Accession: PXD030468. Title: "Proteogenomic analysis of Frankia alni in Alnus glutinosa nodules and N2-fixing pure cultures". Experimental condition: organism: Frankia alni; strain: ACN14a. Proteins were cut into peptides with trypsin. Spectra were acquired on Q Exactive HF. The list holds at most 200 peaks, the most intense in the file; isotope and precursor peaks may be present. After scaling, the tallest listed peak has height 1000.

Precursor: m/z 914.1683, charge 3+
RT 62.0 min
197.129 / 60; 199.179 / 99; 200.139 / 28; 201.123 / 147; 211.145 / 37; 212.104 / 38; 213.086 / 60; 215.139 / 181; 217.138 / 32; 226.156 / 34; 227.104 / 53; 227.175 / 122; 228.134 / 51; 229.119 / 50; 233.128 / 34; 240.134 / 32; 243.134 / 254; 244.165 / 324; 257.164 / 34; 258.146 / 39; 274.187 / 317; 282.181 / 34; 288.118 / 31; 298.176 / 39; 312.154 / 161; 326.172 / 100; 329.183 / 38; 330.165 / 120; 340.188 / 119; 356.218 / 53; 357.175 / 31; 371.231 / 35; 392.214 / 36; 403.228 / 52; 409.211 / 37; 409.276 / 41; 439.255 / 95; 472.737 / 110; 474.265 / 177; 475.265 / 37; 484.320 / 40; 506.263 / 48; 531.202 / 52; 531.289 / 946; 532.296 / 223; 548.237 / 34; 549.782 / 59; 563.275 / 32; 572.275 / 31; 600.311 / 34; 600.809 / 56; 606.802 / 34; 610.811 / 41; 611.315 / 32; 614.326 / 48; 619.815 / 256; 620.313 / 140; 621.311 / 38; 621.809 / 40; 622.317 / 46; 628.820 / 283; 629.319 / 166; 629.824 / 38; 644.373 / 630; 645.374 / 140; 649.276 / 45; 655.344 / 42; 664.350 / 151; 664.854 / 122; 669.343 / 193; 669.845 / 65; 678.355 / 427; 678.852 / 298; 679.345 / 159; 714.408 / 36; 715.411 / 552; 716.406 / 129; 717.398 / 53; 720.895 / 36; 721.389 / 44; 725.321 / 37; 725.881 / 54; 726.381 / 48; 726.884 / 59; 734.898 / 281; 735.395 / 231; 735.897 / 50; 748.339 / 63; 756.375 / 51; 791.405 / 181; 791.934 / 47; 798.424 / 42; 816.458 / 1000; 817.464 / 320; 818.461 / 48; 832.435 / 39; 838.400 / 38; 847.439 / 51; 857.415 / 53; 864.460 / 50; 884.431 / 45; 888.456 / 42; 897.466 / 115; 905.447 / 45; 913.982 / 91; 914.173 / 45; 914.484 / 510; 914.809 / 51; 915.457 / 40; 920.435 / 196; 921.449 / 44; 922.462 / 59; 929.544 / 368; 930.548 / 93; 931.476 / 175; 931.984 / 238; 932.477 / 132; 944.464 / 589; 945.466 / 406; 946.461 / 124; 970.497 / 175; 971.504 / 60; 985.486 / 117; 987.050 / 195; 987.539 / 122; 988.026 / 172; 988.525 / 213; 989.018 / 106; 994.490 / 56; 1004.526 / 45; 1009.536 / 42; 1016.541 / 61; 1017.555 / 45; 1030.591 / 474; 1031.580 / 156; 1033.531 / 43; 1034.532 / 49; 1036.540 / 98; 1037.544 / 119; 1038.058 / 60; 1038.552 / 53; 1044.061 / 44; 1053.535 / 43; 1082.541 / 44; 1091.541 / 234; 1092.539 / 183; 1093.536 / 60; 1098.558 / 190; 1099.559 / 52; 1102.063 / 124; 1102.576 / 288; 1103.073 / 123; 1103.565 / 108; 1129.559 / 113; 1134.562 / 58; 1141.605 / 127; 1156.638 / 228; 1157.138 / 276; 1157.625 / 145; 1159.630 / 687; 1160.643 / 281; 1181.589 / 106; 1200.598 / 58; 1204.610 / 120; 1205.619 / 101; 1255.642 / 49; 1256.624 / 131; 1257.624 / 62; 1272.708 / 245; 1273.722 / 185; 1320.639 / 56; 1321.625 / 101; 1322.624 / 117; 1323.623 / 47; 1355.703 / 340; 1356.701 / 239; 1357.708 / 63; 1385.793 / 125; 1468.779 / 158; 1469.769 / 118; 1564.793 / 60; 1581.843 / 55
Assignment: ISGSLHM(ox)TIQTAVLIETLTALGAEVR [0.99]
Molecular formula: C119H206N32O39S
Monoisotopic mass: 2739.4841 Da
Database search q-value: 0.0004
Peak assignments: int TI-H2O = 197.13, int LI-CO = 199.18, b2 = 201.12, int TI = 215.14, int LI = 227.18, int EV = 229.12, b3-H2O = 240.13, int IE = 243.13, y2-NH3 = 257.16, b3 = 258.15, y2 = 274.19, int LIE = 356.22, int GAEV = 357.18, y3 = 403.23, y4 = 474.27, y4 isotope = 475.27, y5 = 531.29, y5 isotope = 532.30, b12-H2O²⁺ = 619.82, b12-H2O²⁺ isotope = 620.31, b12²⁺ = 628.82, b12²⁺ isotope = 629.32, b12²⁺ 2nd isotope = 629.82, y6 = 644.37, y6 isotope = 645.37, b13-H2O²⁺ = 669.34, b13-H2O²⁺ isotope = 669.85, b13²⁺ = 678.36, b13²⁺ isotope = 678.85, y7 = 715.41, b14-H2O²⁺ = 725.88, b14-H2O²⁺ isotope = 726.38, b14-H2O²⁺ 2nd isotope = 726.88, b14²⁺ = 734.90, b14²⁺ isotope = 735.40, b14²⁺ 2nd isotope = 735.90, y8 = 816.46, y8 isotope = 817.46, y8 2nd isotope = 818.46, b16-NH3²⁺ = 847.44, b17-H2O²⁺ = 897.47, parent³⁺ = 914.17, y9 = 929.54, y9 isotope = 930.55, y10 = 1030.59, y11-H2O = 1141.61, y11 = 1159.63, y11 isotope = 1160.64, b12 = 1256.62, b12 isotope = 1257.62, y12 = 1272.71, y12 isotope = 1273.72, b13 = 1355.70, b13 isotope = 1356.70, b13 2nd isotope = 1357.71, y13 = 1385.79, b14 = 1468.78, b15 = 1581.84